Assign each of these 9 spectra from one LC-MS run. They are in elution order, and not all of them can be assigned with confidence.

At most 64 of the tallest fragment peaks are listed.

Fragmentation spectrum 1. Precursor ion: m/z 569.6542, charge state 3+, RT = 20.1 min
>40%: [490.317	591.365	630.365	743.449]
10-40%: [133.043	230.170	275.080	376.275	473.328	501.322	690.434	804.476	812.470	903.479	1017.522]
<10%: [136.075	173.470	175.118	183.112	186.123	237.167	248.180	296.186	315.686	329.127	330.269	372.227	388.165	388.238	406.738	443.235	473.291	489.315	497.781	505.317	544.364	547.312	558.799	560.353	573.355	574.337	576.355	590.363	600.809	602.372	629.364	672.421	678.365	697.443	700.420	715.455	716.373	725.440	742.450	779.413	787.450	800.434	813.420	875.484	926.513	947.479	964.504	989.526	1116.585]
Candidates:
- (tmt)-TGIEIC(cam)NVTNK(tmt) - confident, 99%
Chemical formula: C67[13C]8H129N17[15N]2O23S
Monoisotopic mass: 1705.9439 Da
Share of listed intensity explained: 82%
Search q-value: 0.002
Protein match: C3H1-type domain-containing protein (CTHT_0018490, G0S2U2)
Stretches of unproven order: T1-G2
Fragment assignments:
ion	m/z
imm. C(cam)	133.043
cleaved tag	230.170
int(C(cam)N)	275.080
y3^2	296.186
y1	376.275
int(IC(cam)N)	388.165
b2	388.238
y2-NH3	473.291
a3	473.328
y2	490.317
b3	501.322
y3-H2O	573.355
y3-NH3	574.337
y3	591.365
a4	602.372
b4	630.365
y4-H2O	672.421
y4	690.434
a5	715.455
b5-H2O	725.440
b5	743.449
y5-NH3	787.450
y5	804.476
a6	875.484
b6	903.479
y6-NH3	947.479
y6	964.504
a7	989.526
b7	1017.522
b8	1116.585

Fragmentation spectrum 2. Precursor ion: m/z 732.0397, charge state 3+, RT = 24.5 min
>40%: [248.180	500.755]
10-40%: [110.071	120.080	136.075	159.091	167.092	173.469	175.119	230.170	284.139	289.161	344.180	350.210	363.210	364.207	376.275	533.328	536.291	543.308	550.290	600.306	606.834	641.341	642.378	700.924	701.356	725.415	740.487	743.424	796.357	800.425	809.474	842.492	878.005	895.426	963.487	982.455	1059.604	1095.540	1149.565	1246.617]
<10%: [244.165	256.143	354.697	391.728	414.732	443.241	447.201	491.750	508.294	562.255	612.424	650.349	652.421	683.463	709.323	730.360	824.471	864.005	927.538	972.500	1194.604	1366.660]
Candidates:
- (tmt)-FVGH(cam)TGDVLSVSFSADNR - likely, 70%
Fragment assignments:
ion	m/z
imm. H	110.071
imm. F	120.080
y1	175.119
cleaved tag	230.170
y2	289.161
b4^2	364.207
b5^2	414.732
b6^2	443.241
b7-H2O^2	491.750
b7^2	500.755
b3	533.328
b8^2	550.290
y5	562.255
b9^2	606.834
b10-H2O^2	641.341
b10^2	650.349
y6	709.323
y7	796.357
y8	895.426
y9	982.455
y10	1095.540
y11	1194.604
y13	1366.660

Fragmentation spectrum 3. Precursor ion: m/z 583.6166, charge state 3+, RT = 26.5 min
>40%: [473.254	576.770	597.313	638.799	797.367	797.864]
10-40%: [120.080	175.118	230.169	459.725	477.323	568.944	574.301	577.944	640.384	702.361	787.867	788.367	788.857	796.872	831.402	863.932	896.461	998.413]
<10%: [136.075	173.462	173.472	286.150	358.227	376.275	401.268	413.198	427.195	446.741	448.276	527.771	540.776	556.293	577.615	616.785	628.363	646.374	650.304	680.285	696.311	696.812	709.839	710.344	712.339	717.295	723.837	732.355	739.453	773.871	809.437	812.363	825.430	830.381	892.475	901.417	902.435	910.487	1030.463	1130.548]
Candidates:
- (tmt)-QDTQEAIDFFQR and a sodium ion in place of a proton (+21.982 Da), position not fixed by the fragments - probable, 90%
Protein match: alcohol dehydrogenase (CTHT_0004620, G0RXX4)
Fragment assignments:
ion	m/z
imm. F	120.080
y1	175.118
cleaved tag	230.169
y2-NH3	286.150
b1	358.227
b2	473.254
b3-H2O	556.293
b3	574.301
prec-H2O^3	577.615
prec-NH3^3	577.944
y4	597.313
y10^2	638.799
y11^2	696.311
y11^2+i	696.812
b4	702.361
y5	712.339
y6	825.430
y7	896.461
y8-NH3	1030.463

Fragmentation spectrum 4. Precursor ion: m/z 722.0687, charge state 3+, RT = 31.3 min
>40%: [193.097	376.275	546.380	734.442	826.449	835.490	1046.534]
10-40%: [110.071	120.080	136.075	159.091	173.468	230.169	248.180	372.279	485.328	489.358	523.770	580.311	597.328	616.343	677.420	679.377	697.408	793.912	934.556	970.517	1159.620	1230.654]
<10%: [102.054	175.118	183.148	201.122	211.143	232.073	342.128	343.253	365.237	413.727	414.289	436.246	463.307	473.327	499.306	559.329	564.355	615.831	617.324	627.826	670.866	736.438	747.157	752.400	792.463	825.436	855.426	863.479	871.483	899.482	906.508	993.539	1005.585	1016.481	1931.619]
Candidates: none found

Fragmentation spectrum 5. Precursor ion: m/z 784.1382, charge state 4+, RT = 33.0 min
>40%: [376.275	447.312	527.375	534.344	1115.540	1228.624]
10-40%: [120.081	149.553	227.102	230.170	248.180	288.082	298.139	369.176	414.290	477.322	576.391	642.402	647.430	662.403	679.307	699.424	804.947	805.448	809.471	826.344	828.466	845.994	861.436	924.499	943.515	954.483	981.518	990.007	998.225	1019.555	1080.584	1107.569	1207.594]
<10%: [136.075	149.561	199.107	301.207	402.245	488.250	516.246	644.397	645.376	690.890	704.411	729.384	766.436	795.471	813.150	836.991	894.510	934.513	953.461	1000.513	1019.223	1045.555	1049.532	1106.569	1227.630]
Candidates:
- (tmt)-AILN(deam)GEGDDLPEAAFYM(ox)VGDFQSAK(tmt) - confident, 99%
Chemical formula: C134[13C]8H215N29[15N]2O46S
Monoisotopic mass: 3132.5367 Da
Share of listed intensity explained: 69%
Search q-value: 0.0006
Protein match: ATP synthase subunit beta (CTHT_0006240, G0RYC9)
Stretches of unproven order: G7-D8, P11-Y16
Fragment assignments:
ion	m/z
imm. F	120.081
imm. Y	136.075
int(PE-CO)	199.107
int(PE)	227.102
cleaved tag	230.170
int(GDD)	288.082
int(PEA)	298.139
b1	301.207
int(PEAA)	369.176
y1	376.275
b2	414.290
y2	447.312
int(PEAAF)	516.246
b3	527.375
y3	534.344
b4	642.402
y4-H2O	644.397
y4-NH3	645.376
y4	662.403
int(PEAAFY)	679.307
b5	699.424
y5	809.471
b6	828.466
y6	924.499
y15^2	953.461
y7	981.518
b8	1000.513
y8	1080.584
b9	1115.540
y9	1227.630
b10	1228.624

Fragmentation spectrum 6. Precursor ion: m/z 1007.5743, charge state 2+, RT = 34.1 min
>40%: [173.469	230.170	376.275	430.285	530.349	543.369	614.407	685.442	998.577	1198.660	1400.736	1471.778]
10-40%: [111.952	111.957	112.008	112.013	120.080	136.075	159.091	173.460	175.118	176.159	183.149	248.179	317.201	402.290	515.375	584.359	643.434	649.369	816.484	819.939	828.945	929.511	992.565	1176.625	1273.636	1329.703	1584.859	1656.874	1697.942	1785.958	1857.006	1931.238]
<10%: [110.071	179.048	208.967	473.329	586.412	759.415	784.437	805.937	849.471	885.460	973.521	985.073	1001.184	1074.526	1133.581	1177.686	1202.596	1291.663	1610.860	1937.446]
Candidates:
- (tmt)-SLIAAMPFAVIGSEK(tmt) with a sodium ion in place of a proton (+21.982 Da); the site is not settled - probable, 90%
Protein match: Putative GTP binding protein (CTHT_0061230, G0SF92)
Fragment assignments:
ion	m/z
imm. F	120.080
cleaved tag	230.170
b1	317.201
y1	376.275
a2	402.290
b2	430.285
a3	515.375
b3	543.369
a4	586.412
b4	614.407
b5	685.442
y5	784.437
b6	816.484
y14^2	849.471
y9	1198.660
y10	1329.703
y11	1400.736
y12	1471.778
y13	1584.859
y14	1697.942

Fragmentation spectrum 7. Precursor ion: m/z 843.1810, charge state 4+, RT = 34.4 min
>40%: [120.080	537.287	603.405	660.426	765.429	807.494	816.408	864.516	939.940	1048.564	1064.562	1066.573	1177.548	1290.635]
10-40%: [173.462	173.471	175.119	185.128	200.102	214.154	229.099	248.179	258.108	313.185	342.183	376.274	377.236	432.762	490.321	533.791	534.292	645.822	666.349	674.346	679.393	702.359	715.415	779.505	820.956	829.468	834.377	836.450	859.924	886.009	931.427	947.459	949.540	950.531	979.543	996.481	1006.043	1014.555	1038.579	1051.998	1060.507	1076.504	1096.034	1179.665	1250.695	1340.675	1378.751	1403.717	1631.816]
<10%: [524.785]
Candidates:
- (tmt)-FLLGFGN(deam)SLAQIC(cam)SPMLLTELC(cam)HPQHR - confident, 99%
Chemical formula: C147[13C]4H238N39[15N]O41S3
Monoisotopic mass: 3368.7035 Da
Share of listed intensity explained: 75%
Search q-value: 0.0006
Protein match: Major facilitator superfamily (MFS) profile domain-containing protein (CTHT_0057310, G0SCI1)
Stretches of unproven order: P15-M16, P24-H26
Fragment assignments:
ion	m/z
imm. F	120.080
y1	175.119
int(LA)	185.128
int(AQ)	200.102
int(PM)	229.099
int(LAQ)	313.185
int(PML)	342.183
b1	377.236
b2	490.321
y4	537.287
b3	603.405
y10^2	645.822
b4	660.426
y5	674.346
y11^2	702.359
a5	779.505
b5	807.494
y13^2	816.408
y6	834.377
y14^2	859.924
b6	864.516
y15-NH3^2	931.427
y15^2	939.940
y7	947.459
b7	979.543
y16^2	996.481
a8	1038.579
b8-H2O	1048.564
y17-NH3^2	1051.998
y17^2	1060.507
b8	1066.573
y8	1076.504
y18^2	1096.034
y9	1177.548
b9	1179.665
b10	1250.695
y10	1290.635
b11	1378.751
y11	1403.717
y13	1631.816

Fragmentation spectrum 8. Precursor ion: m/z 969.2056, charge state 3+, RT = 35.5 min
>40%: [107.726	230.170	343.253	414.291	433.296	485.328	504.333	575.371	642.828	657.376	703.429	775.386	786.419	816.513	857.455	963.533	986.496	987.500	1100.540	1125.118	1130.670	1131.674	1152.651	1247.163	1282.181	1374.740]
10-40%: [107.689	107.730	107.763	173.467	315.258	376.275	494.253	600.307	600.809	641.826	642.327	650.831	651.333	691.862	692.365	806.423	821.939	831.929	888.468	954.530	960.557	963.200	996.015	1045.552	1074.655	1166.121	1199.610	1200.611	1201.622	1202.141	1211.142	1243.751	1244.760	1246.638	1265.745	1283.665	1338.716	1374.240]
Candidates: unidentified

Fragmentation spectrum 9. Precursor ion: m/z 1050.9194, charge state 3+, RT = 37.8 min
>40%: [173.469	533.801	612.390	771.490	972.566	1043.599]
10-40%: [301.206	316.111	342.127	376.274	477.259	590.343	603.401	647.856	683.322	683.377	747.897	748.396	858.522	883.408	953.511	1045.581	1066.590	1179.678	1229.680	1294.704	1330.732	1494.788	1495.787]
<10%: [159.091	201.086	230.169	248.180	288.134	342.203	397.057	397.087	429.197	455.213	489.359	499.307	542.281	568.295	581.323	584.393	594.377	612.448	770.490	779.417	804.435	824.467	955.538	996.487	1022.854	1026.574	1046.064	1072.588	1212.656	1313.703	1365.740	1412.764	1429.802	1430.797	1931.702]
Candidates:
- (tmt)-APTIPDELLDAEILVTWANSPANLK(tmt) via the M+1 peak - confident, 99%
Chemical formula: C138[13C]8H235N31[15N]2O43
Monoisotopic mass: 3148.7426 Da
Share of listed intensity explained: 69%
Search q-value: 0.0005
Protein match: D-isomer specific 2-hydroxyacid dehydrogenase NAD-binding domain-containing protein (CTHT_0064520, G0SEP8)
Stretches of unproven order: P2-T3, P5-D6, P21-A22
Fragment assignments:
ion	m/z
imm. W	159.091
int(AE)	201.086
cleaved tag	230.169
int(TW)	288.134
b1	301.206
int(DAE)	316.111
int(PDE)	342.127
int(LLD)	342.203
y1	376.274
int(LDAE)	429.197
int(IPDE)	455.213
y2	489.359
b3	499.307
int(PDELL)	568.295
a4	584.393
b4-H2O	594.377
y3	603.401
b4	612.390
int(PDELLD)	683.322
y5	771.490
b6	824.467
y6	858.522
b7	953.511
y7-NH3	955.538
y7	972.566
y8-NH3	1026.574
y8	1043.599
b8	1066.590
b9	1179.678
y9-NH3	1212.656
y9	1229.680
b10	1294.704
y10-NH3	1313.703
y10	1330.732
b11	1365.740
y11-NH3	1412.764
y11	1429.802
y11+i	1430.797
b12	1494.788
b12+i	1495.787

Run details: The biological source of the sample is Thermochaetoides thermophila. Sample conditions: strain: CGMCC 3.17990; material: mycelium; medium: CCM medium; time: 3 days growth; temperature: 30, 50 and 55 °C mixed in one TMT set; fraction: 9. Protein cleavage by trypsin. Peptides were fragmented with HCD and the spectra were recorded on Q Exactive Plus.